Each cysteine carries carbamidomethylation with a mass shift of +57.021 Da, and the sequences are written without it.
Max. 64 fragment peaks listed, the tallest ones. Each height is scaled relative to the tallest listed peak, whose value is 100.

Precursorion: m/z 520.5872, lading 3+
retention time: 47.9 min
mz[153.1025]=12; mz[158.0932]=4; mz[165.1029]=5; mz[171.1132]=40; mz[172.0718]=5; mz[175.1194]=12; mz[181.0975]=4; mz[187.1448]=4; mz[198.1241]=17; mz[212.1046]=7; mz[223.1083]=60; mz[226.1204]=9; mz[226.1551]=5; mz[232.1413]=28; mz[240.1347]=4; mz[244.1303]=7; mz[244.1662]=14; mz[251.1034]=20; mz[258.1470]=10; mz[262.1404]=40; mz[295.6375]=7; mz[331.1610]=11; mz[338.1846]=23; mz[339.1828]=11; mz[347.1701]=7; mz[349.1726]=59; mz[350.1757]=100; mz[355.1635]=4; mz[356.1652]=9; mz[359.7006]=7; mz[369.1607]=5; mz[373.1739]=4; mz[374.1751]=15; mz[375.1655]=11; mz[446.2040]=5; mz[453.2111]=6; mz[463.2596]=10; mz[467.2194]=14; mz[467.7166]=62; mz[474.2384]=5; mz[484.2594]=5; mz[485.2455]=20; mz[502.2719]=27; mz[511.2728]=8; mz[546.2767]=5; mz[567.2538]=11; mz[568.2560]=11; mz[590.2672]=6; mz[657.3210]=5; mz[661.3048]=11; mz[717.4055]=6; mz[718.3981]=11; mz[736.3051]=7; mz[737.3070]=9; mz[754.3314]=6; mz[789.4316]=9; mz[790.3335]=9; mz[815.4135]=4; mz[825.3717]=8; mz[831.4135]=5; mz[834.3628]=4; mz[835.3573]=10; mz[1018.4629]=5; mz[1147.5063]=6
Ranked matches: {"KNGLEDLEAHDYR": "90%"}
Mods: none; Share of listed intensity explained: 14%; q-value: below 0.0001; Precursor neutral mass: 1558.740 Da; Residues whose order the peaks leave open: K1-L4, L7-E8
Assigned peaks:
175.12 y1
338.18 y2
453.21 y3
590.27 y4
295.64 y4++
661.30 y5
331.16 y5++
1018.46 y8
1147.51 y9
657.32 b6
158.09 y1-NH3
226.12 b2-NH3
198.12 b4-H2O++

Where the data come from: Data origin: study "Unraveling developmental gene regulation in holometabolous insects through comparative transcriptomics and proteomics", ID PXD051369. Sample: Bombyx mori. Sample conditions: material: whole animal; time: pupa, day 3 post-pupation; stage: pupa. The proteins had been digested by trypsin. The instrument was Orbitrap Exploris 480, and the fragmentation method was HCD.